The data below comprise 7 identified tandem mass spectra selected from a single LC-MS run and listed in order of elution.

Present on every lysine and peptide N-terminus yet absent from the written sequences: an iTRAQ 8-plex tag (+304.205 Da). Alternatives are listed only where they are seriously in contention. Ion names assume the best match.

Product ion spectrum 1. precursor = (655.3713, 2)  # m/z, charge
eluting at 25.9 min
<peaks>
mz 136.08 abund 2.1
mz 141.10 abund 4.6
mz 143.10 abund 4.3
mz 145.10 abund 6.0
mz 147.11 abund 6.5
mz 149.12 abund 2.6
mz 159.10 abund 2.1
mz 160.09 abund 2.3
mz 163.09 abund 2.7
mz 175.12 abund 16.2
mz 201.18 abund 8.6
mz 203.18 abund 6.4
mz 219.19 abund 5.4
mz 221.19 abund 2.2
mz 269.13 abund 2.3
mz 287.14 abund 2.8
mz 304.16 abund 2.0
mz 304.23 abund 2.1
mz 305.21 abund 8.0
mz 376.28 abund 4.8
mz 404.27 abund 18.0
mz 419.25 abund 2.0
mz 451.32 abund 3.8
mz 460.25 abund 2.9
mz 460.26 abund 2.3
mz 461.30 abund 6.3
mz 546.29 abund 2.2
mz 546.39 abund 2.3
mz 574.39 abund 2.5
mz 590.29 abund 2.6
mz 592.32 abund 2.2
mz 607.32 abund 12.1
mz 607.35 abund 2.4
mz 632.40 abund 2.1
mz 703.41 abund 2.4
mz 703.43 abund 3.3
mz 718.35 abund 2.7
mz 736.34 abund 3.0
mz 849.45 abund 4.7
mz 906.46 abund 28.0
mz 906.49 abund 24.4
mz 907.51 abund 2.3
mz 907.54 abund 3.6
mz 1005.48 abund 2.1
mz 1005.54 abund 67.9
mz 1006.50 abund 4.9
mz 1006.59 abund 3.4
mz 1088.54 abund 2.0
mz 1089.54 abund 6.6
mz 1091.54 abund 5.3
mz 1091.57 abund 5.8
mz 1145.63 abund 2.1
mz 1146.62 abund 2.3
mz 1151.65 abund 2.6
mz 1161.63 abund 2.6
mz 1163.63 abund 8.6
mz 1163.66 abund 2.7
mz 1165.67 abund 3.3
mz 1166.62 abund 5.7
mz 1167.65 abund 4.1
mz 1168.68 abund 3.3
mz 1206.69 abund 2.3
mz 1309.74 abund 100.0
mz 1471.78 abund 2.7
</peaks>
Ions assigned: y1 (175.12) | y2-NH3 (287.14) | y2 (304.16) | intact tag (305.21) | a1 (376.28) | b1 (404.27) | y4 (460.25) | b2 (461.30) | a3 (546.39) | b3 (574.39) | y5-NH3 (590.29) | y5 (607.32) | b4 (703.43) | y6-H2O (718.35) | y7 (849.45) | y8 (906.46) | b6 (907.51) | b7 (1006.59) | parent (1309.74)
Peptide call: VGLEFGVER
Confidence: almost certain, 99%
Chemical formula: C52[13C]7H96N15[15N]O17
Error: -4.9 ppm
Bond coverage: 8 of 8
Source protein: Proline dipeptidase (TEU_08375, A0A097QV37)
Order not fixed by the main ion series: none

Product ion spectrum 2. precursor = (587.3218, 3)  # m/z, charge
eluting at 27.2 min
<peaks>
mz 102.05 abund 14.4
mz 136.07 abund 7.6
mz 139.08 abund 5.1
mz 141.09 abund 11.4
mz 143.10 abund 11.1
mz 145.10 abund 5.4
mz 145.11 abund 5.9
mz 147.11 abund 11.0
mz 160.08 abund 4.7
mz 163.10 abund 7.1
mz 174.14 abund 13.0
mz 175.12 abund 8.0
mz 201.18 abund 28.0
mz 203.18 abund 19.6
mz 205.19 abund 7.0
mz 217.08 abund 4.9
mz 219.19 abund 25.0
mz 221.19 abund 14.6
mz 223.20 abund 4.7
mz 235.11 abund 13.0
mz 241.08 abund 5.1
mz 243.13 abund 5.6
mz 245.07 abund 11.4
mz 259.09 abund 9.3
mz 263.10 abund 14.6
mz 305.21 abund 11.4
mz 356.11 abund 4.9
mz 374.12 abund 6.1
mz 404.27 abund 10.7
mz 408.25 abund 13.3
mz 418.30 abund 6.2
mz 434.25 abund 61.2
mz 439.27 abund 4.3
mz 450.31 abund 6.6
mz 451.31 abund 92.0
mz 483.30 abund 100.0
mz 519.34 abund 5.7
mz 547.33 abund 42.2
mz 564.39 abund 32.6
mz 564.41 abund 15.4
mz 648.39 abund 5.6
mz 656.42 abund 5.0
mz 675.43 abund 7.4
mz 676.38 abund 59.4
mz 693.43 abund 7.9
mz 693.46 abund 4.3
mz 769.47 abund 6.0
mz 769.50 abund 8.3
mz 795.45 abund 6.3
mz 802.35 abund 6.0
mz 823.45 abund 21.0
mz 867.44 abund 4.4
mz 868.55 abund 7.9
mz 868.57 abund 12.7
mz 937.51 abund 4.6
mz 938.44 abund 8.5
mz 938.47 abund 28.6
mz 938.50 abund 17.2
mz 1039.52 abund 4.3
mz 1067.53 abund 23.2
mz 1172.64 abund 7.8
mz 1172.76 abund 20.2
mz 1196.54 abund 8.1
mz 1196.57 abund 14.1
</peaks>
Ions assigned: intact tag (305.21) | internal DEE-H2O (356.11) | internal DEE (374.12) | b1 (434.25) | y1 (451.31) | a2 (519.34) | b2 (547.33) | y2 (564.41) | a3 (648.39) | y3-H2O (675.43) | b3 (676.38) | y3 (693.43) | a4 (795.45) | b4 (823.45) | y5 (937.51) | b5 (938.47) | a6 (1039.52) | b6 (1067.53) | b7 (1196.57)
Peptide call: ELEFDEELK
Confidence: almost certain, 99%
Chemical formula: C65[13C]14H126N16[15N]2O26
Error: -3.7 ppm
Bond coverage: 8 of 8
Source protein: Uncharacterized protein (TEU_02695, A0A097QS89)
Order not fixed by the main ion series: none

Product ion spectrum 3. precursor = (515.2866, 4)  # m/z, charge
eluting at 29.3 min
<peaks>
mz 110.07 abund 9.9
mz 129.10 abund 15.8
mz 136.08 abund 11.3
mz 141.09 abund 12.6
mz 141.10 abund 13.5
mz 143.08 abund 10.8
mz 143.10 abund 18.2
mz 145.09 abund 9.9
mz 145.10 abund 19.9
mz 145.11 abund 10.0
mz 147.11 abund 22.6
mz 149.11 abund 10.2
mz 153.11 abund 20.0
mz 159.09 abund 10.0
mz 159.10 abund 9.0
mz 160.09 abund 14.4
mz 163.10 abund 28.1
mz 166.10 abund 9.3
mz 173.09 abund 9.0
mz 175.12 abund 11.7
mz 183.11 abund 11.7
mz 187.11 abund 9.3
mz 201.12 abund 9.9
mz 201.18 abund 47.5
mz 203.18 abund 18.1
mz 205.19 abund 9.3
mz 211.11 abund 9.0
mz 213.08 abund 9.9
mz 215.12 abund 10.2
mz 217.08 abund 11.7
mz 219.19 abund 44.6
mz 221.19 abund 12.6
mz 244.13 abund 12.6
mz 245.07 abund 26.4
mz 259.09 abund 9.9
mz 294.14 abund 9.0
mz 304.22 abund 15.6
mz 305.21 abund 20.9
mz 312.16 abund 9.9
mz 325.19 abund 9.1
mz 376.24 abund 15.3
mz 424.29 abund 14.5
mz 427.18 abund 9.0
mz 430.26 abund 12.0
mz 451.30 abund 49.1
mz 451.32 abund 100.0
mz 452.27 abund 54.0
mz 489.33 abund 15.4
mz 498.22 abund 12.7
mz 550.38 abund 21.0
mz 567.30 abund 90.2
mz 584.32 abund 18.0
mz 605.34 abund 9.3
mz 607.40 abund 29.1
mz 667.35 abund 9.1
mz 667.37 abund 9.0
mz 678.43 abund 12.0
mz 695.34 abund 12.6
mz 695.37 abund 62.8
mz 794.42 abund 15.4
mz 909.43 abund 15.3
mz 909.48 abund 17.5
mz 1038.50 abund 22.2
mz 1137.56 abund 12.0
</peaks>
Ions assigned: intact tag (305.21) | a1 (424.29) | y1 (451.32) | b1 (452.27) | y2 (550.38) | b2 (567.30) | y3 (607.40) | a3 (667.37) | y4 (678.43) | b3 (695.37) | b4 (794.42) | b6 (1038.50) | b7 (1137.56)
Peptide call: FDQVDEVTAAAGVK
Confidence: almost certain, 99%
Chemical formula: C77[13C]14H148N22[15N]2O29
Error: -4.0 ppm
Bond coverage: 10 of 13
Source protein: Probable translation initiation factor IF-2 (infB, A0A097QVH0)
Order not fixed by the main ion series: D5-E6, T8-A10

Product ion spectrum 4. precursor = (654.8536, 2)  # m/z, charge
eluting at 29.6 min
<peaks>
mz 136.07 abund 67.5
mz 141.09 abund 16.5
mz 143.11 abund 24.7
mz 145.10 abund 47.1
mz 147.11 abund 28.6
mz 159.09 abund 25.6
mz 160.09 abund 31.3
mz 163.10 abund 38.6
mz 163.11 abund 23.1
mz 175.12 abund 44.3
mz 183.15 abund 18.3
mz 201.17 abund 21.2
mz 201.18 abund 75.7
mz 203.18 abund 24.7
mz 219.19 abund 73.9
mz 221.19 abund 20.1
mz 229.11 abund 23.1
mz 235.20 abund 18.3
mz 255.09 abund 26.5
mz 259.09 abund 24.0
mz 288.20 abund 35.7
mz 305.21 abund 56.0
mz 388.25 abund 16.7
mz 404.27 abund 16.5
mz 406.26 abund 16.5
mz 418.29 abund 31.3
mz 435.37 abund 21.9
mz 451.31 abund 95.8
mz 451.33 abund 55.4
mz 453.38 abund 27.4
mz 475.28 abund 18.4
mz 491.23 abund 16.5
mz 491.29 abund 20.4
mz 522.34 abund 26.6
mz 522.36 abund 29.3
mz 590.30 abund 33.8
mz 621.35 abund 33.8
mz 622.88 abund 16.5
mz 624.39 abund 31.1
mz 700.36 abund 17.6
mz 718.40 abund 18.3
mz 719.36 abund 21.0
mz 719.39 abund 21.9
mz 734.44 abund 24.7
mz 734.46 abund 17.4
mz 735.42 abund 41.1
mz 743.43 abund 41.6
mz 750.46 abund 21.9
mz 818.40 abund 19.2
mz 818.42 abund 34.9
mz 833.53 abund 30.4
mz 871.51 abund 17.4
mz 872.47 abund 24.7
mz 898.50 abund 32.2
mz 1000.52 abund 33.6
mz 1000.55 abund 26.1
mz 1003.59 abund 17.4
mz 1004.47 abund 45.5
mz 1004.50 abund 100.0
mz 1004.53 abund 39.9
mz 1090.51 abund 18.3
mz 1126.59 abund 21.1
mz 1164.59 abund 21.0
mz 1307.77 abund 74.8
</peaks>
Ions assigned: y1 (175.12) | intact tag (305.21) | y5 (491.23) | b1 (491.29) | y6 (590.30) | y7 (719.36) | b3 (719.39) | y8 (818.42) | b5-H2O (871.51)
Peptide call: WVEVAGMGR
Confidence: highly likely, 90%
Chemical formula: C51[13C]7H93N16[15N]O15S
Error: -2.8 ppm
Bond coverage: 5 of 8
Source protein: Acetyl-CoA acetyltransferase (TEU_00575, A0A097QR40)
Order not fixed by the main ion series: A5-G8

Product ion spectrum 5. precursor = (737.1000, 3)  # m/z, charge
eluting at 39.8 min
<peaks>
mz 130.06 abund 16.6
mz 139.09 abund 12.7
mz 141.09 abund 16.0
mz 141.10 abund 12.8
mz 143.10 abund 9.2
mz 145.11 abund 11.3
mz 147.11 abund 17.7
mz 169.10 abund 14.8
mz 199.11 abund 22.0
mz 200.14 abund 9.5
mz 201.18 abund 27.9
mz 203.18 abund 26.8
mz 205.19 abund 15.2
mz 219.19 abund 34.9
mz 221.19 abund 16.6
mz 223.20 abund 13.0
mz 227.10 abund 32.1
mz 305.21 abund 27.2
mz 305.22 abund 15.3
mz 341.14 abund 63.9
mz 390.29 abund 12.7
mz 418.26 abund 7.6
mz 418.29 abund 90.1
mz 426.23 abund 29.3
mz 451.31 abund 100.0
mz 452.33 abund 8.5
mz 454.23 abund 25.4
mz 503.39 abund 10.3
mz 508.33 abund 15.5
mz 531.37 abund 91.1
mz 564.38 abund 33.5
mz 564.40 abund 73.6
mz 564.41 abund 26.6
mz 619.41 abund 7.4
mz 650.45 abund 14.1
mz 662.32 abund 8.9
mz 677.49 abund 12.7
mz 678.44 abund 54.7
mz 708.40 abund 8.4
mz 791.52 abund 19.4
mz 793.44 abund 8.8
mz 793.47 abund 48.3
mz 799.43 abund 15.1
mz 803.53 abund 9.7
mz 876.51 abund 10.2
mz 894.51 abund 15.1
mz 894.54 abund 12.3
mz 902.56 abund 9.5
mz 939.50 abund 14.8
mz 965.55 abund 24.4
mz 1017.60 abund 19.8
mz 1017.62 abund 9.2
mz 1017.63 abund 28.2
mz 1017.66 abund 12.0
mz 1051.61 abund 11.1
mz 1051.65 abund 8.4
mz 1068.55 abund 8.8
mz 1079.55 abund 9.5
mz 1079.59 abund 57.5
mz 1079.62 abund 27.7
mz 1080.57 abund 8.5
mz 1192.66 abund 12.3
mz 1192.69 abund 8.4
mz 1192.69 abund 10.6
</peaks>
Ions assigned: internal PE-CO (199.11) | internal PE (227.10) | internal PEN (341.14) | a1 (390.29) | b1 (418.29) | y1 (451.31) | internal NIPE (454.23) | a2 (503.39) | b2 (531.37) | y2 (564.40) | a3 (650.45) | y3 (677.49) | b3 (678.44) | y4 (791.52) | b4 (793.47) | b5-H2O (876.51) | b5 (894.51) | y5-H2O (902.56) | b6 (965.55) | y6 (1017.63) | b7 (1079.59) | b8 (1192.69)
Peptide call: LLFDTANIPENIIK
Confidence: almost certain, 99%
Chemical formula: C88[13C]14H169N23[15N]2O28
Error: -8.9 ppm
Bond coverage: 12 of 13
Source protein: Elongation factor 1-alpha (tuf, A0A097QW59)
Order not fixed by the main ion series: P9-E10

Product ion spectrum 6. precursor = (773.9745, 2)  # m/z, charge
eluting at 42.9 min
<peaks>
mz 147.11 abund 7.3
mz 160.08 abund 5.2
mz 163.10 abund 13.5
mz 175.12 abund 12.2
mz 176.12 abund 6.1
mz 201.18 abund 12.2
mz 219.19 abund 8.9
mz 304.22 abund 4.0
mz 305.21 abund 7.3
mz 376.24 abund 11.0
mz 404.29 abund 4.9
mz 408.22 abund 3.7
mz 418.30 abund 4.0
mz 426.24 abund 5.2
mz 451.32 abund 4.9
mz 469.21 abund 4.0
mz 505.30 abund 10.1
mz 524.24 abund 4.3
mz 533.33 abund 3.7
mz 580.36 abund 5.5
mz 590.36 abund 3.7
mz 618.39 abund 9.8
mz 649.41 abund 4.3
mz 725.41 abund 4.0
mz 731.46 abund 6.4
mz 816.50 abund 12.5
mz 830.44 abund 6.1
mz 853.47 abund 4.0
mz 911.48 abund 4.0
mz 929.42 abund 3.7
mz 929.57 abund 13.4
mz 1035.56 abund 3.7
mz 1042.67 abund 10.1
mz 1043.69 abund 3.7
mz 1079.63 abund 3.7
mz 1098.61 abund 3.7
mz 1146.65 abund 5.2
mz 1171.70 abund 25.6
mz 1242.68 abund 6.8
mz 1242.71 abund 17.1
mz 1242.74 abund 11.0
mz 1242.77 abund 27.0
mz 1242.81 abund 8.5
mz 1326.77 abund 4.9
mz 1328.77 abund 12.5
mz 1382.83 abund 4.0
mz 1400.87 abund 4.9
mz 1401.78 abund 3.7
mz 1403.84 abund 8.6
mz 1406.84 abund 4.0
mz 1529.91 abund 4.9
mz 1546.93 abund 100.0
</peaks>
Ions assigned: y1 (175.12) | intact tag (305.21) | b2 (505.30) | b4 (731.46) | y7 (816.50) | y8 (929.57) | y9 (1042.67) | b8 (1146.65) | y10 (1171.70) | b9-NH3 (1242.71)
Peptide call: AELLTNLSLIR
Confidence: almost certain, 99%
Chemical formula: C62[13C]7H123N18[15N]O20
Error: -3.4 ppm
Bond coverage: 6 of 10
Source protein: Hydantoin racemase (TEU_06175, A0A097QTY9)
Order not fixed by the main ion series: T5-S8

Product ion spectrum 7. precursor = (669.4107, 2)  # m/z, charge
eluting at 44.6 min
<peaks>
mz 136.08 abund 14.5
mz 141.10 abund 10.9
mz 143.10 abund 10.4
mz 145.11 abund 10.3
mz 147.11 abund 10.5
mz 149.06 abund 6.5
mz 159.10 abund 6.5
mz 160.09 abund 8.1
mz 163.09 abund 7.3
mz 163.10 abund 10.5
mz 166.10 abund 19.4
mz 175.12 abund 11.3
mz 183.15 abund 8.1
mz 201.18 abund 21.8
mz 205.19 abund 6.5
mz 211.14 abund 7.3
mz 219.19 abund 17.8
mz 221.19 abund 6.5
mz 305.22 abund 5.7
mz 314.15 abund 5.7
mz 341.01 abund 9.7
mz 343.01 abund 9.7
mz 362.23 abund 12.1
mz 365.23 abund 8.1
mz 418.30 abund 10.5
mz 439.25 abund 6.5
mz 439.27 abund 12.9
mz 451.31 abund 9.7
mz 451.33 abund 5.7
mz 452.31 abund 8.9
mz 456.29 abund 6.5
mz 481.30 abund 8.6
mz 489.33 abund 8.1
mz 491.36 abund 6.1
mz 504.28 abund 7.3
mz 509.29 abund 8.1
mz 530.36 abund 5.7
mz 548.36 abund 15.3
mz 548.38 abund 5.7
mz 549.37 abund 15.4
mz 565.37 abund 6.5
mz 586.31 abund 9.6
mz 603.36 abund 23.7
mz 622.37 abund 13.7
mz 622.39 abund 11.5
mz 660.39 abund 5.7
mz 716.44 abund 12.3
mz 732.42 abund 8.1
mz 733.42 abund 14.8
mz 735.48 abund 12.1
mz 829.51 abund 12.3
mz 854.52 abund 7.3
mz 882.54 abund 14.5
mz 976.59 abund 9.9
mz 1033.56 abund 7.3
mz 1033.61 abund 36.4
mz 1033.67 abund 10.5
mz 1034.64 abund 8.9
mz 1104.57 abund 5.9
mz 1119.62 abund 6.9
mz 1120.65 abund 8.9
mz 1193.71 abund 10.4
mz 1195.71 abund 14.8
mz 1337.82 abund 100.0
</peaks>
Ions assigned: y1 (175.12) | b1 (362.23) | y4-NH3 (439.27) | y4 (456.29) | a2 (481.30) | b2 (509.29) | y5 (603.36) | b3 (622.39) | y6 (716.44) | b4 (735.48) | b5 (882.54) | y8 (976.59) | parent (1337.82)
Peptide call: GFLLFPLAR
Confidence: almost certain, 99%
Chemical formula: C59[13C]7H104N15[15N]O13
Error: -7.9 ppm
Bond coverage: 6 of 8
Source protein: CAAX protease (TEU_09490, A0A097QVN6)
Order not fixed by the main ion series: P6-A8

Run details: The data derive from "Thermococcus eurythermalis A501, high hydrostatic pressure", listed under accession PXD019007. Sample organism: Thermococcus eurythermalis. Quantitative proteomics of the hyperthermophilic, piezophilic archaeon Thermococcus eurythermalis A501 under extreme stresses, here high hydrostatic pressure. Cells grown at 40 MPa (at 85°C and 95°C) were compared with the optimal condition (85°C, pH 7, 2.3% NaCl, 10 MPa), using quadruplicate cultures and 8-plex iTRAQ labelling. Cells lysed in urea/thiourea/CHAPS, reduced, alkylated, acetone precipitated, trypsin digested, 8-plex iTRAQ labelled, pooled, SCX fractionated into 20 fractions; nano-LC C18 35 min gradient, TripleTOF 5600 IDA. Sample details: strain: A501; material: cells; medium: Thermococcales rich medium; genome: CP008887-CP008888. The digesting enzyme was trypsin. Data acquired on TripleTOF 5600.